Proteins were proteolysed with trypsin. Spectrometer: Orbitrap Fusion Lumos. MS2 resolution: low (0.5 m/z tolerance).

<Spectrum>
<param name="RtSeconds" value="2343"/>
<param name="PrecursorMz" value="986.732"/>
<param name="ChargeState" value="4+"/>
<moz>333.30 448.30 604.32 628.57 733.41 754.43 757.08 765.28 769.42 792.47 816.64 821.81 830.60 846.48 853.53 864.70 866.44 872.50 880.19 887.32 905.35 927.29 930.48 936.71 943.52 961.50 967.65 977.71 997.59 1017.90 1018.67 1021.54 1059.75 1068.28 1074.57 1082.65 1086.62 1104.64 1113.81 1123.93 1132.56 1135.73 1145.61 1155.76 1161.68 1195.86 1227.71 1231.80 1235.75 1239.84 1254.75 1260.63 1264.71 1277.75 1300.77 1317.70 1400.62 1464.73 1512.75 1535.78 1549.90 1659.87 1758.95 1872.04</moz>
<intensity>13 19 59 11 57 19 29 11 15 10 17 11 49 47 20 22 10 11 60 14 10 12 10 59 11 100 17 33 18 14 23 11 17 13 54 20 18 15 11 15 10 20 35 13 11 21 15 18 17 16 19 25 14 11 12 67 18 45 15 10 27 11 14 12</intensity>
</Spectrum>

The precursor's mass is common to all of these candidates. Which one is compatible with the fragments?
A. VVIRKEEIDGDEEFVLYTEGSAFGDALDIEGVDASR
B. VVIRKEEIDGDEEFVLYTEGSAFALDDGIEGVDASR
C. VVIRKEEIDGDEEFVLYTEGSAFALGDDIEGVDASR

The answer is A, VVIRKEEIDGDEEFVLYTEGSAFGDALDIEGVDASR. The b and y ion matches total 30 for A, 26 for B and 26 for C.

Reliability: 99%
Fragment ions: 961.50: y9; 1317.70: y13; 880.19: b15²⁺; 936.71: b16²⁺; 604.32: y6; 733.41: y7; 1074.57: y10; 830.60: b14²⁺; 846.48: y8; 1464.73: y14; 1145.61: y11; 757.08: b13²⁺; 1549.90: b28²⁺; 1260.63: y12; 1082.65: b9; 448.30: y4; 1254.75: b11; 1400.62: b25²⁺; 1231.80: b22-H2O²⁺; 967.65: b8; 1059.75: b18-H2O²⁺; 1512.75: b13; 1758.95: b15; 333.30: y3; 1872.04: b16; 1161.68: b20²⁺; 943.52: y9-H2O; 1659.87: b14; 905.35: y18²⁺; 1535.78: y15